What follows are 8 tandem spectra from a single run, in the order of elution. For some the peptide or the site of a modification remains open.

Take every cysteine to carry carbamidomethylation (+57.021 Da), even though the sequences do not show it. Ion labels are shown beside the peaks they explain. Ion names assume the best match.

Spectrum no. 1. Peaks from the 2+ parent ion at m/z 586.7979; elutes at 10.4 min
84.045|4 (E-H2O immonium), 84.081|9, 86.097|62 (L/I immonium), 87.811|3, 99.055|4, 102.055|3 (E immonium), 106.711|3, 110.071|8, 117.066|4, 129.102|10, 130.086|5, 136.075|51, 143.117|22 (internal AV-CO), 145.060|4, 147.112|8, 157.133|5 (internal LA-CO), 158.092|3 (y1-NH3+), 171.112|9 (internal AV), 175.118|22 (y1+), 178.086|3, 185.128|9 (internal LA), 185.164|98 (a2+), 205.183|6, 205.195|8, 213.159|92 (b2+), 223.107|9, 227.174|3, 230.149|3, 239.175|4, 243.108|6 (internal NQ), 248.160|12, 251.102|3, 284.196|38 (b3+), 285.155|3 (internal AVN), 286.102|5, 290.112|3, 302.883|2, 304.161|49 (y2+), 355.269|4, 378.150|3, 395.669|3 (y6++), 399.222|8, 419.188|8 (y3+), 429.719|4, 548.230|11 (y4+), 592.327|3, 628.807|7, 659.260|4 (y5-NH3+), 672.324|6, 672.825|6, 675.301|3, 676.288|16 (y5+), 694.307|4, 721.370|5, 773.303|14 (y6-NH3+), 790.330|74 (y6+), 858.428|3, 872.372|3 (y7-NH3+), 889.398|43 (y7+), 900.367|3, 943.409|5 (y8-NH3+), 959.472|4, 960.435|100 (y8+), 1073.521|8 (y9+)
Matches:
- VLAVNQEN[Deamidated]ER: 0.99
Modifications: deamidation on N8; Monoisotopic mass: 1171.5833 Da; Mass error: -1.8 ppm; Bond coverage: 9 of 9; Precursor neutral mass: 1171.581 Da

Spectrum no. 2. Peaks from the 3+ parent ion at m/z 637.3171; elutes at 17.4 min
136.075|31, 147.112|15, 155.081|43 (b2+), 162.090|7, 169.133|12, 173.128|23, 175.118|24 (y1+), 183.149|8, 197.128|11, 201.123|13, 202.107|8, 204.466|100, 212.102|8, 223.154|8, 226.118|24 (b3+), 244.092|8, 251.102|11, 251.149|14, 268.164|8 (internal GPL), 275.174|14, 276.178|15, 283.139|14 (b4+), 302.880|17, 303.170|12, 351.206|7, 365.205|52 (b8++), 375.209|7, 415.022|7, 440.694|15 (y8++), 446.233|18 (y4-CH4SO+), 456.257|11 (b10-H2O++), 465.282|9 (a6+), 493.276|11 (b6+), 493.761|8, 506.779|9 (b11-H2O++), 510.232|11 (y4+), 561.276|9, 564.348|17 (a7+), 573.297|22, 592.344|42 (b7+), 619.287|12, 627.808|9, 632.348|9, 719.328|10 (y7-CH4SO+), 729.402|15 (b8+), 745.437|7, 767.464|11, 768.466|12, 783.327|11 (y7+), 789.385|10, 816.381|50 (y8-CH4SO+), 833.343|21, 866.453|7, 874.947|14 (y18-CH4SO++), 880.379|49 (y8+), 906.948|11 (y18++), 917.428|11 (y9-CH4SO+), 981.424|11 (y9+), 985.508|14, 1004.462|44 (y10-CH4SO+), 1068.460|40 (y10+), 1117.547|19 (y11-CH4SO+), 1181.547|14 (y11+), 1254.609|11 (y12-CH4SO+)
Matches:
- PGAGPLVHLSTPSADM[Oxidation]STR: 0.99
Modifications: oxidation on M16; Monoisotopic mass: 1908.9364 Da; Mass error: -3.6 ppm; Bond coverage: 13 of 18; Precursor neutral mass: 1908.929 Da; Cleavage: one end was not made by the enzyme

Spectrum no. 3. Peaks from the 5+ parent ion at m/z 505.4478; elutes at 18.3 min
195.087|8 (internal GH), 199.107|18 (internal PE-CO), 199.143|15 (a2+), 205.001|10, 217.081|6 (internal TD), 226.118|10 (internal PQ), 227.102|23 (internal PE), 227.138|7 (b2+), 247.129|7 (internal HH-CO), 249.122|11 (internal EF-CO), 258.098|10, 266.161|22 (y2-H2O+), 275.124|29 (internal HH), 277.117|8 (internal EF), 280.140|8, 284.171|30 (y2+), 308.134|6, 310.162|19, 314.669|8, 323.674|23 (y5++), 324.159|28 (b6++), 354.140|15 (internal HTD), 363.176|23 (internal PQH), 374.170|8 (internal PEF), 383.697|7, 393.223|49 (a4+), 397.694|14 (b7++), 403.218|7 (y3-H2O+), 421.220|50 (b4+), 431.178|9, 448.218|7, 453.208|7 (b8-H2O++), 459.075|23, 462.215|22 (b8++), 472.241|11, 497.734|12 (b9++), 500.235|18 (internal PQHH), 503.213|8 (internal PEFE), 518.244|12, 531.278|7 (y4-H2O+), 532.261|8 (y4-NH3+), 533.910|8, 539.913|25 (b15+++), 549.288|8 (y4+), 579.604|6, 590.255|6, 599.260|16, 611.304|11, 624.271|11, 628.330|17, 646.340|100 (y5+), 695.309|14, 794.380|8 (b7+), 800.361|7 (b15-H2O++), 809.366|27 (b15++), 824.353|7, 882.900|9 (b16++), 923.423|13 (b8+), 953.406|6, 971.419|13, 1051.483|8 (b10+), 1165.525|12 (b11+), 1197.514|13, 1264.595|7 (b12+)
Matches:
- [Delta:H(2)C(2)]-LSGHPEFEAGNVHTDFIPQHHK: 0.85
Modifications: an acetaldehyde adduct on the N-terminus; Monoisotopic mass: 2522.2091 Da; Mass error: -2.6 ppm; Bond coverage: 14 of 21; Precursor neutral mass: 2522.203 Da

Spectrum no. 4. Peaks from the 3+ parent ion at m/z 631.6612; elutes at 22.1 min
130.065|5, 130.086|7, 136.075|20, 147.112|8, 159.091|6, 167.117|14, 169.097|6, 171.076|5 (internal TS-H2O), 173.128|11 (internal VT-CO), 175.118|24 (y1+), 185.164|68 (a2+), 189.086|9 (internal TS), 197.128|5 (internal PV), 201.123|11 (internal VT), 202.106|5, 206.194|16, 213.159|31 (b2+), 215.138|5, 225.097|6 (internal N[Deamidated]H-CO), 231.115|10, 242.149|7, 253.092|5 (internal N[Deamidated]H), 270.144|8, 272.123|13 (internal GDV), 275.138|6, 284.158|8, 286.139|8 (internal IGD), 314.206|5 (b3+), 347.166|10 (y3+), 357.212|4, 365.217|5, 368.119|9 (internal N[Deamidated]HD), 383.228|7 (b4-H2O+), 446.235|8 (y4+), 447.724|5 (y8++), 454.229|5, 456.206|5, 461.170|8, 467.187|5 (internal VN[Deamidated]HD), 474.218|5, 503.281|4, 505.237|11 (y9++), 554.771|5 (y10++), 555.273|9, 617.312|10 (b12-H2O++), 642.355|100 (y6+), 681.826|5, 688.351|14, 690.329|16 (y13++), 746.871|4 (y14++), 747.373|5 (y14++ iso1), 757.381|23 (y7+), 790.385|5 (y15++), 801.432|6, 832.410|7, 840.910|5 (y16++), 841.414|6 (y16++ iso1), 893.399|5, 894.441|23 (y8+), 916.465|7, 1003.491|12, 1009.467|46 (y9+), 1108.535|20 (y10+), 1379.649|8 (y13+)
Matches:
- LVTSIGDVVN[Deamidated]HDPVVGDR: 0.99
Modifications: deamidation on N10; Monoisotopic mass: 1891.9640 Da; Mass error: -1.2 ppm; Bond coverage: 12 of 17; Precursor neutral mass: 1891.962 Da

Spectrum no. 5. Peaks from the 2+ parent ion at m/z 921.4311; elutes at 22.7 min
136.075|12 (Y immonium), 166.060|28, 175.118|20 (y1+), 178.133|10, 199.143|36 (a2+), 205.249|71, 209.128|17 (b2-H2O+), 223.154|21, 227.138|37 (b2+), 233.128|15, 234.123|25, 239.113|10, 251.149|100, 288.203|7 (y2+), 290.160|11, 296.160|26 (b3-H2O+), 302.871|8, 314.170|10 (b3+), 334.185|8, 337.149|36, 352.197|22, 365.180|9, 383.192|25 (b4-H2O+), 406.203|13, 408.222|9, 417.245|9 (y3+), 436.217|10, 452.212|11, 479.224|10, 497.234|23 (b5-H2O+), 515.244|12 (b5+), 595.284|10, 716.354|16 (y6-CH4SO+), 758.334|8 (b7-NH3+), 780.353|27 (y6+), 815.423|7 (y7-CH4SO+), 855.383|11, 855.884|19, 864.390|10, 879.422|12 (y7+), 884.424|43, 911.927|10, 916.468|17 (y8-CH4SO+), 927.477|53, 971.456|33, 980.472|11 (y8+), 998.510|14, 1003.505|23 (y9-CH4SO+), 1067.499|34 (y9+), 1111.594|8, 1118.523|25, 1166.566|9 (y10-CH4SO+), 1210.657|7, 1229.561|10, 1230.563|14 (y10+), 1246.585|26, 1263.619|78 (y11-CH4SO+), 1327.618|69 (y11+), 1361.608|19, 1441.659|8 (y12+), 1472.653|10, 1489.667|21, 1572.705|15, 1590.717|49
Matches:
- [Delta:H(2)C(2)]-ISSSNPYSTVTM[Oxidation]DELR: 0.85
Modifications: an acetaldehyde adduct on the N-terminus and oxidation on M12; Monoisotopic mass: 1840.8513 Da; Mass error: -2.0 ppm; Bond coverage: 12 of 15; Precursor neutral mass: 1840.848 Da
Looks chimeric with: LHTQDQFSPFSFSSGR (2+, m/z 920.93): b2+ = 251.149; b3+ = 352.197; y4+ = 406.203; b5+ = 595.284; y8+ = 884.424; y9+ = 971.456; y10+ = 1118.523; y11+ = 1246.585; y12+ = 1361.608; y13+ = 1489.667; y14+ = 1590.717

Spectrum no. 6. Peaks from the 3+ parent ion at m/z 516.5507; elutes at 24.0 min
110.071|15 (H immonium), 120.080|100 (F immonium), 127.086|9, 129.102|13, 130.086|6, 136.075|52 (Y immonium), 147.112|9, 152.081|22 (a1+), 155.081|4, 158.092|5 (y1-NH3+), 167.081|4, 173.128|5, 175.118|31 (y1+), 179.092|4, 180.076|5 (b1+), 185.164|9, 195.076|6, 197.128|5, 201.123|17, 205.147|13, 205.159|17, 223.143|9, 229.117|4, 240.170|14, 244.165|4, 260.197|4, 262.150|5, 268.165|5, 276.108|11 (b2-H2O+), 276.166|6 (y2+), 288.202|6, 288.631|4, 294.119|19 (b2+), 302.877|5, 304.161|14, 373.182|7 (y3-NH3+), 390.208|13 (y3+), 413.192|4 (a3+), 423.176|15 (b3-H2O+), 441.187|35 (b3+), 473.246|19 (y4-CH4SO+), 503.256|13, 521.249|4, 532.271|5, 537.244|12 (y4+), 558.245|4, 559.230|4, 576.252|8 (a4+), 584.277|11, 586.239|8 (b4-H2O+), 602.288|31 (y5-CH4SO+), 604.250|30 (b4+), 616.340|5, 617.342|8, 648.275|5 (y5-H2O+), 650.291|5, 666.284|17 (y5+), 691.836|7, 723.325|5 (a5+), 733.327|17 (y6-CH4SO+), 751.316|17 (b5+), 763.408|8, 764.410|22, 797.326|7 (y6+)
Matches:
- [Acetyl]-HNFYFMEM[Oxidation]NTR: 0.90
Modifications: acetylation on the N-terminus and oxidation on M8; Monoisotopic mass: 1546.6333 Da; Mass error: -2.0 ppm; Bond coverage: 10 of 10; Precursor neutral mass: 1546.630 Da

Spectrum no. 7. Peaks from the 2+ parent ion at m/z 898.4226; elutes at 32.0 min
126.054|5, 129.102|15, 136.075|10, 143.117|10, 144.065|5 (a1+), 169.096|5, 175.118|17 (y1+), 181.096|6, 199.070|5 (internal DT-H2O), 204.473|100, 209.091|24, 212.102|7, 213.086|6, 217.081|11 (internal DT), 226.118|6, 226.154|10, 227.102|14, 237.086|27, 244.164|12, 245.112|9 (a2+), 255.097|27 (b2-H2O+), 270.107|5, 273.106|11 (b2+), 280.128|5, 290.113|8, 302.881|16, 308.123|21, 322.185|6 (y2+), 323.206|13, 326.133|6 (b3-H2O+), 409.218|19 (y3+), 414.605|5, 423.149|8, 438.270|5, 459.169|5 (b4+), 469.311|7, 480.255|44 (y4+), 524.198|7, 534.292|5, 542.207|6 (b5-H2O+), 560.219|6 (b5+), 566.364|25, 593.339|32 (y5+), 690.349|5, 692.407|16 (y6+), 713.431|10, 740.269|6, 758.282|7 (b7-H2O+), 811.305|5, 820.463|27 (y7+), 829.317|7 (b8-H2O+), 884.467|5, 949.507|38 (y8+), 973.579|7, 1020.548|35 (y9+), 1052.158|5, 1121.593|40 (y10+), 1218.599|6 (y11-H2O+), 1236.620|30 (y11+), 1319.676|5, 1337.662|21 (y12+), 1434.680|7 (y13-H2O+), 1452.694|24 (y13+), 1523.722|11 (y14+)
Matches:
- [Acetyl]-ETADTDTAEQVIASFR: 0.85
Modifications: acetylation on the N-terminus; Monoisotopic mass: 1794.8272 Da; Mass error: +1.9 ppm; Bond coverage: 14 of 15; Precursor neutral mass: 1794.831 Da

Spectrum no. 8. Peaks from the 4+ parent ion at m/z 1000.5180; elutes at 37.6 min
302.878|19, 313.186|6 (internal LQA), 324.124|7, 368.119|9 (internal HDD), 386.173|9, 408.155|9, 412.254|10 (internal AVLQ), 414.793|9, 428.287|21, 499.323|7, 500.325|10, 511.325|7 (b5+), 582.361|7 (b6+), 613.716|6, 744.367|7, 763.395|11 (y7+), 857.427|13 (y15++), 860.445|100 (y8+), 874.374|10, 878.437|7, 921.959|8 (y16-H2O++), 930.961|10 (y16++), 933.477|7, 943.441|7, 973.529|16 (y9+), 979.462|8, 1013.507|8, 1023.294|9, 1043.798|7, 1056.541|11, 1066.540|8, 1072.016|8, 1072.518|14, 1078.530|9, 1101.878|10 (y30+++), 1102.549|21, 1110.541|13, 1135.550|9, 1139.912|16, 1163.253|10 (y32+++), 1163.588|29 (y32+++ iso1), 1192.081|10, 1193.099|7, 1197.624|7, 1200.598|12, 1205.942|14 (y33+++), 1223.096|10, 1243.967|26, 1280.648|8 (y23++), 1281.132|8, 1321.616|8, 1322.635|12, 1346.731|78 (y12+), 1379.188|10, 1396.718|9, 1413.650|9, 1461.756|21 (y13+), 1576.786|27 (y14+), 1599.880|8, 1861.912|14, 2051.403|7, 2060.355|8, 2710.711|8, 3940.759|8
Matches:
- VAVLQALASTVNRDPTAAPYVFHDDPYLIPTSALESR selected as M+1: 0.45
- VAVLQALASTVN[Deamidated]RDPTAAPYVFHDDPYLIPTSALESR: 0.35
Precursor neutral mass: 3998.043 Da (M+1 peak)

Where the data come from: The sample analysed here came from Mus musculus. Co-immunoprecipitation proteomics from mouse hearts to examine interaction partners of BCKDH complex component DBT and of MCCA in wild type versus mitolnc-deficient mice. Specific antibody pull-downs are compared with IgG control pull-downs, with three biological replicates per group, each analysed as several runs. The sample: genotype: wild type; treatment: anti-MCCA antibody pull-down. Enzymatic digestion was performed using trypsin. Acquired on Q Exactive with HCD.